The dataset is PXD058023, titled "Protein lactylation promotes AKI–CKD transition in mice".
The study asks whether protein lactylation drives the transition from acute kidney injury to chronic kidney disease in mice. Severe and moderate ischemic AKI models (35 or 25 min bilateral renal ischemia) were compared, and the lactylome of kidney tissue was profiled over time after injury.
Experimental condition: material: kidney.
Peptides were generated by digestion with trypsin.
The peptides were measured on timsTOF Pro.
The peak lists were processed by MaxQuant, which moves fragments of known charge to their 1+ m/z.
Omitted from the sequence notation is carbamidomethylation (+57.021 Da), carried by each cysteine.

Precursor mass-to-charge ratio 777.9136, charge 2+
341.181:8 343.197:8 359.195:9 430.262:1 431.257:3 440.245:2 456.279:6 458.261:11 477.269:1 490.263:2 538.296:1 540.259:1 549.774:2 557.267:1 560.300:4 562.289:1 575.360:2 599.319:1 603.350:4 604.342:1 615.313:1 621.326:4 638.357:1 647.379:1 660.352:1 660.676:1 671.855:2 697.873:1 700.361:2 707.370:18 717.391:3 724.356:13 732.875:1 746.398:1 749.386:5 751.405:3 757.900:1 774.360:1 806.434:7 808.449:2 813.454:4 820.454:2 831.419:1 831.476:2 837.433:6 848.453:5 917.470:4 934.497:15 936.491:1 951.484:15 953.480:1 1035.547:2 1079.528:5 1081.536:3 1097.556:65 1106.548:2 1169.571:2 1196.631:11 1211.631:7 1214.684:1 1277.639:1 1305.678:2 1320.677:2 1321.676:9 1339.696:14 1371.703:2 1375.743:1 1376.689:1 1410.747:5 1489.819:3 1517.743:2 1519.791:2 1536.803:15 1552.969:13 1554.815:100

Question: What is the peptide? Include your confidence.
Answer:
- GSK(hib)VYQVFENVAK (strong)

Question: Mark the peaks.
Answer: precursor (1554.82), y9 (1097.56), y6 (707.37), y8 (934.50), y10 (1196.63), b4 (458.26), b3 (359.20), b3-H2O (341.18), y7 (806.43), b7 (848.45), b6 (749.39), y11 (1410.75), y8-NH3 (917.47), y5 (560.30), b5 (621.33), y4 (431.26), a7 (820.45), b9-H2O (1106.55), VYQV internal (490.26), b4-H2O (440.25), K(hib)VY internal (477.27), a4 (430.26), b7-NH3 (831.42)

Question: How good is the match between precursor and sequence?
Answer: Theoretical m/z = 777.9118, thus error = +2.4 ppm.